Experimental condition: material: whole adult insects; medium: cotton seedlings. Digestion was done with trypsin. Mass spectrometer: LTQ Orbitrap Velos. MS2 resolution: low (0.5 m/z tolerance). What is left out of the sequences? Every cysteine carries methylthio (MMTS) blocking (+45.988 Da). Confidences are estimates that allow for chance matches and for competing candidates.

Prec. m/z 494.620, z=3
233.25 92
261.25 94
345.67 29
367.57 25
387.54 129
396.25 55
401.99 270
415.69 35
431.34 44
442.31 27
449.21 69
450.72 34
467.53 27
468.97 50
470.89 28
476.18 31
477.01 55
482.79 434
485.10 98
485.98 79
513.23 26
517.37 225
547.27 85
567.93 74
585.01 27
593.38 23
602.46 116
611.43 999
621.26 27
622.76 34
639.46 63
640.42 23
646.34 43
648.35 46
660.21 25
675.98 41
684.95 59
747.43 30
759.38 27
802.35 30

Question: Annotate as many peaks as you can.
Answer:
| m/z | ion |
|---|---|
| 513.23 | y(5) |
| 468.97 | y(9)++ |
| 517.37 | y(10)++ +P |
| 567.93 | y(11)++ +T |
| 611.43 | y(12)++ +S |
| 684.95 | y(13)++ +F |
| 261.25 | b(2) +LF |
| 449.21 | b(4) +ST |
| 485.10 | b(9)++ |
| 602.46 | y(12)-H2O++ |
| 401.99 | y(12)-H2O+++ |
| 233.25 | a(2) |

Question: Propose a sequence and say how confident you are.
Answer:
1) LFSTPPPTKPAVAR [99%]